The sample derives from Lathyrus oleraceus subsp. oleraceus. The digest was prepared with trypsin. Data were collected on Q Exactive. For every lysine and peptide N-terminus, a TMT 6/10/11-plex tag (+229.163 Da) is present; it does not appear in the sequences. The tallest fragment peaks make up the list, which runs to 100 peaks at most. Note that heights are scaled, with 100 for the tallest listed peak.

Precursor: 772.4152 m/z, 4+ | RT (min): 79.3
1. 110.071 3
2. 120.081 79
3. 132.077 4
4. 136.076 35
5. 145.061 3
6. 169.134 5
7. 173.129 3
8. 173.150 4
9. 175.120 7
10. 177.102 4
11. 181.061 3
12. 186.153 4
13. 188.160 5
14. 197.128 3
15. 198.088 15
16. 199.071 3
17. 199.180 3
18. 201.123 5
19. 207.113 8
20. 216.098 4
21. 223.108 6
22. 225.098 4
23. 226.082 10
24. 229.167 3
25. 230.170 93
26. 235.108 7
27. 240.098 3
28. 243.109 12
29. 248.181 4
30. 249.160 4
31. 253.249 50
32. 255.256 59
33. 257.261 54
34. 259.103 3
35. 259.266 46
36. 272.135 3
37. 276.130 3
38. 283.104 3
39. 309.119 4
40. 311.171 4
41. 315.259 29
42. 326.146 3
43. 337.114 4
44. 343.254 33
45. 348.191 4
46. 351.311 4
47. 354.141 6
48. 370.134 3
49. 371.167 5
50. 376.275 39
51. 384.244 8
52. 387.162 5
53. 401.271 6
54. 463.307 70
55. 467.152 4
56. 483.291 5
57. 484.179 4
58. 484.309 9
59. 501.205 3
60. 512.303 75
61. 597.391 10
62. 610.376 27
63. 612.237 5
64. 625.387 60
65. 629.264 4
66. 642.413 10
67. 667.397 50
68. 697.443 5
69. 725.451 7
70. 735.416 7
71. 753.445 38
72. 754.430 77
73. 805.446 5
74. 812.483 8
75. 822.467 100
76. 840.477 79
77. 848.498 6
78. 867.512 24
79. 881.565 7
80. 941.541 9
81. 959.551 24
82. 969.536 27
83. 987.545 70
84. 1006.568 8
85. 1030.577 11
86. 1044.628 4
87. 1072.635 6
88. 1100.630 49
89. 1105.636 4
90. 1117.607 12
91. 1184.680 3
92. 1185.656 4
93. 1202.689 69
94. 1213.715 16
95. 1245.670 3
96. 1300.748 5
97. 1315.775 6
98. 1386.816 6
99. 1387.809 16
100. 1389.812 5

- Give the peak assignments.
  376.275,y1 +K
463.307,y2 +S
610.376,y3 +F
667.397,y4 +G
754.430,y5 +S
867.512,y6 +L
1030.577,y7 +Y
1117.607,y8 +S
1245.670,y9 +Q
384.244,b2 +PG
512.303,b3 +Q
625.387,b4 +L
753.445,b5 +Q
840.477,b6 +S
987.545,b7 +F
1100.630,b8 +L
1213.715,b9 +L
1300.748,b10 +S
822.467,b6-H2O
969.536,b7-H2O
484.309,a3
597.391,a4
725.451,a5
812.483,a6
959.551,a7
1072.635,a8
145.061,int. SG
173.129,int. LS-CO
198.088,int. QS-H2O
201.123,int. LS
207.113,int. SF-CO
216.098,int. QS
235.108,int. SF
243.109,int. NQ
259.103,int. SGN
348.191,int. SFL
371.167,int. QNQ
387.162,int. SGNQ
120.081,imm. F
136.076,imm. Y
230.170,whole tag

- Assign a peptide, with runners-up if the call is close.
  PGQLQSFLLSGNQNQQSYLSGFSK
Conf.: 0.99